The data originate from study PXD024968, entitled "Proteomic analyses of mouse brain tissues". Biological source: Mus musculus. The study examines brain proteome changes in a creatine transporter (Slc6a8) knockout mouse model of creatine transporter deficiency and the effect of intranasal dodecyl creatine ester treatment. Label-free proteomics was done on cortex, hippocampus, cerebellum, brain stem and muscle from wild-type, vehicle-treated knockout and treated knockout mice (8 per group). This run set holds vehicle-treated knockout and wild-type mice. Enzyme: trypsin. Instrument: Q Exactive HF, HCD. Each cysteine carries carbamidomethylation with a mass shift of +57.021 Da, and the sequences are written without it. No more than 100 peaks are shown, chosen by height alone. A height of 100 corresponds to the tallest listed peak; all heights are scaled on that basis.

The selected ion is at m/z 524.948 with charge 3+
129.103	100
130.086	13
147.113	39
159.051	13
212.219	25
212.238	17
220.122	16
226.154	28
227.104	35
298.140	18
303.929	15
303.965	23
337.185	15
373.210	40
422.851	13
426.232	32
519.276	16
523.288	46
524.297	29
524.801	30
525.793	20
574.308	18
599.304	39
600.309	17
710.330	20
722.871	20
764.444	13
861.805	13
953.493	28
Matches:
- KPEAPPPKEPEPEK (99%)
Modified residues: none; Formula: C71H113N17O23; Calculated mass: 1571.8195 Da; Explained intensity: 70%; Bond coverage: 8 of 13; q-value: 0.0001; Organism: Mus musculus; Precursor neutral mass: 1571.822 Da
Peaks accounted for: 129.103 -> y1-H2O, 130.086 -> y1-NH3, 147.113 -> y1, 226.154 -> b2, 227.104 -> internal-PE, 298.140 -> internal-PEA, 337.185 -> b3-H2O, 373.210 -> y3, 426.232 -> b4, 519.276 -> parent-NH3+++, 523.288 -> b5, 574.308 -> y10++, 599.304 -> y5, 600.309 -> y5 isotope, 710.330 -> y6-H2O, 722.871 -> y13++, 953.493 -> y8